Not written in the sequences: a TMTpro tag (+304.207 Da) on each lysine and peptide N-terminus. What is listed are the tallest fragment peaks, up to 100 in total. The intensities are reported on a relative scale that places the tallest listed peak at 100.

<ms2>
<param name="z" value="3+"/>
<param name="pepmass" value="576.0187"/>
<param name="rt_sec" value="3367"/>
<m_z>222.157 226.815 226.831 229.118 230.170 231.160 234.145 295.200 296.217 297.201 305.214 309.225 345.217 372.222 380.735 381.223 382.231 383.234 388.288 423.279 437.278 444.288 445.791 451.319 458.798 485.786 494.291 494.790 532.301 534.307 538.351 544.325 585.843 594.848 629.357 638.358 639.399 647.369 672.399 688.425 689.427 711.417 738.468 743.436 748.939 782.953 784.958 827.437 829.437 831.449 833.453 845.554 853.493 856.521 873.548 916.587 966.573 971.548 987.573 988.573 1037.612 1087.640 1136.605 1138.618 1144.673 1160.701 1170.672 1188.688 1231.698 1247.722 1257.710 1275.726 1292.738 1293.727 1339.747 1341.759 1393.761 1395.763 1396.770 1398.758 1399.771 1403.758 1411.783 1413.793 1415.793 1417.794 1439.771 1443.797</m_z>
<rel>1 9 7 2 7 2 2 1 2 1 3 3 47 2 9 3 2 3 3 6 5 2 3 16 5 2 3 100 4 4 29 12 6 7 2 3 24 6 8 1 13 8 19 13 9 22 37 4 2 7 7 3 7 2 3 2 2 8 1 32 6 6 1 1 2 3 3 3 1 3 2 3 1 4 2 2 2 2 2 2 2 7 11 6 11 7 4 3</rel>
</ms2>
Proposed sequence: RIDAIDVTSK
Probability: 0.99
PTMs: only the fixed ones | Backbone bonds with an ion: 8 of 9 | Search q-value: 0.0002 | Residues the ladder does not order: I2-D3
Marked peaks:
494.790  b6++
345.217  b3++
988.573  b6
538.351  y2
639.399  y3
738.468  y4
451.319  y1
743.436  b4-NH3
689.427  b3
544.325  b7++
380.735  b4++
971.548  b6-NH3
672.399  b3-NH3
853.493  y5
594.848  b8++
1087.640  b7
1037.612  y7
585.843  b8-H2O++
437.278  b5++
305.214  intact tag
1160.701  a8
1170.672  b8-H2O
1275.726  b9
873.548  b5
1188.688  b8
638.358  b9++
1247.722  y9-H2O
845.554  a5
485.786  b6-H2O++
231.160  b1++
229.118  internal ID
856.521  b5-NH3
372.222  b4-NH3++
966.573  y6
629.357  b9-H2O++
1257.710  b9-H2O

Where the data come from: Digestion enzyme: trypsin. Tandem mass spectra were obtained on Orbitrap Fusion Lumos.